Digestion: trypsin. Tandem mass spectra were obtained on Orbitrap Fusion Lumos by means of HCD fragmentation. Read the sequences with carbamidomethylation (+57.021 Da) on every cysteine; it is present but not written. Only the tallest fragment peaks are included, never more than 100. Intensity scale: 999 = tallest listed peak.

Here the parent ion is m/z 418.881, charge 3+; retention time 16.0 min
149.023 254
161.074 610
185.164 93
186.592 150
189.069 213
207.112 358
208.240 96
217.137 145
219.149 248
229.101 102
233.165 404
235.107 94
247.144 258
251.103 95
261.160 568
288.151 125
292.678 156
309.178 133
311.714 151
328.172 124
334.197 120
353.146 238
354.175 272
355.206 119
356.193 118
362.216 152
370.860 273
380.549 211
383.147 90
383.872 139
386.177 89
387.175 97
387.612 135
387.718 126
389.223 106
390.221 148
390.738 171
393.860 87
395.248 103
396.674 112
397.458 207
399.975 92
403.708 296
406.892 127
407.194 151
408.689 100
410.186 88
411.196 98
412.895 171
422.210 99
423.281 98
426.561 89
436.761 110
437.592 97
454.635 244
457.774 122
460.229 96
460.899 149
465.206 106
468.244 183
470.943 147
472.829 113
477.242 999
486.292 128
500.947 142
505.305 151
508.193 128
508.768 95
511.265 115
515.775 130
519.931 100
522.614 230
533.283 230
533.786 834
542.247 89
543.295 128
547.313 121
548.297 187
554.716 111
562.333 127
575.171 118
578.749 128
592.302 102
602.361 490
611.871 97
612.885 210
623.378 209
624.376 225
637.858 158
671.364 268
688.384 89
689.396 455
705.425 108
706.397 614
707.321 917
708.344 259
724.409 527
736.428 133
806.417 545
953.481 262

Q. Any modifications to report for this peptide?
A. Modified: yes (a SILAC label on K11).

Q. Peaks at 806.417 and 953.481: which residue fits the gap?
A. A gap of 147.064 fits phenylalanine (F), residue mass 147.068.

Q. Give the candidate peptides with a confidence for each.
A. GMIFVCSATHK[Label:2H(4)]
Confidence: highly likely

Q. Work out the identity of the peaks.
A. 547.31 -> y(5), 354.18 -> y(6)^2+ +C, 806.42 -> y(7) +V, 403.71 -> y(7)^2+, 953.48 -> y(8) +F, 477.24 -> y(8)^2+, 533.79 -> y(9)^2+ +I, 356.19 -> y(9)^3+, 189.07 -> b(2) +GM, 548.30 -> b(5) +IFV, 468.24 -> y(8)-18^2+, 161.07 -> a(2)